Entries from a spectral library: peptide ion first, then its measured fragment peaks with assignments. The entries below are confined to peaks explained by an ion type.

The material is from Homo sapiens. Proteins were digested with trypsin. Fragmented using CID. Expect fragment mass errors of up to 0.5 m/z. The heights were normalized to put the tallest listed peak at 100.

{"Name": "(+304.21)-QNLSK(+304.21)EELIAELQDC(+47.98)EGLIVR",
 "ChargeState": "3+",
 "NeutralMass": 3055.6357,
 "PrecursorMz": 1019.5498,
 "peaks": [[387.30, 46, "y3"], [557.33, 53, "y5"], [558.30, 14, "y5 iso1"], [654.82, 13, "b6 2+"], [686.41, 16, "y6"], [719.41, 17, "b7 2+ or a4"], [775.94, 51, "b8 2+"], [810.44, 23, "y14 2+"], [832.45, 100, "b9 2+"], [837.36, 15, "y7"], [868.01, 55, "b10 2+"], [932.53, 79, "b11 2+"], [952.40, 20, "y8"], [989.53, 46, "b12 2+"], [1053.09, 30, "b13 2+"], [1080.45, 19, "y9"], [1110.64, 37, "b14 2+"], [1179.72, 23, "b5"], [1193.57, 28, "y10"], [1194.61, 23, "y10 iso1"], [1250.62, 20, "b16 2+"], [1279.52, 19, "b17 2+"], [1322.66, 14, "y11"], [1335.58, 45, "b18 2+"], [1392.24, 23, "b19 2+"], [1393.58, 37, "y12"], [1394.70, 19, "y12 iso1"], [1442.22, 24, "b20 2+"], [1663.97, 53, "b9"], [1664.94, 18, "b9 iso1"]]}
Match confidence: high, 90%